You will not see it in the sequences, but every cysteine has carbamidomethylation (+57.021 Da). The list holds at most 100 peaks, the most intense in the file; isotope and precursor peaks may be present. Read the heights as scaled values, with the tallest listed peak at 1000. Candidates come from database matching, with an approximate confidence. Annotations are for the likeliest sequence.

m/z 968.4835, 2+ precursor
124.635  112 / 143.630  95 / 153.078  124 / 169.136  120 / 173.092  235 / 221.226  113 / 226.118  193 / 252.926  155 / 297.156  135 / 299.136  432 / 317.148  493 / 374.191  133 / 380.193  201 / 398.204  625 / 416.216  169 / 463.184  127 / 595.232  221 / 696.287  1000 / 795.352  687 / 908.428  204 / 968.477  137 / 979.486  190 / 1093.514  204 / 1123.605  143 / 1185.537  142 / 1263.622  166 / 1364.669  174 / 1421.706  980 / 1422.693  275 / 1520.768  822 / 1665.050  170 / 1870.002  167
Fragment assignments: 595.232 is y(4) | 696.287 is y(5) | 795.352 is y(6) | 908.428 is y(7) | 979.486 is y(8) | 1093.514 is y(9) | 1263.622 is y(11) | 1364.669 is y(12) | 1421.706 is y(13) | 1520.768 is y(14) | 173.092 is b(2) | 317.148 is b(4) | 416.216 is b(5) | 463.184 is y(3)-NH3 | 299.136 is b(4)-H2O | 398.204 is b(5)-H2O | 1123.605 is b(13)-H2O
Matches:
* TAGSVVGTGLNALVTDW(diox)DK | fairly confident, 85%
Chemical formula: C83H134N22O31; Bonds covered: 12 of 18; Neutral mass: 1934.952 Da; Order not shown by the fragments: T1-A2, G3-S4, G9-L10, D16-K19

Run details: Species in the dataset: Spodoptera frugiperda and Trichoplusia ni. Sample details: strain: High Five; material: cells; extract: tryptic peptides, high pH reversed-phase prefractionated; method: MaxQuant Andromeda peak list, HCD FTMS. The proteins had been digested by trypsin. Where isotope peaks gave a fragment's charge, it was converted to its singly charged m/z.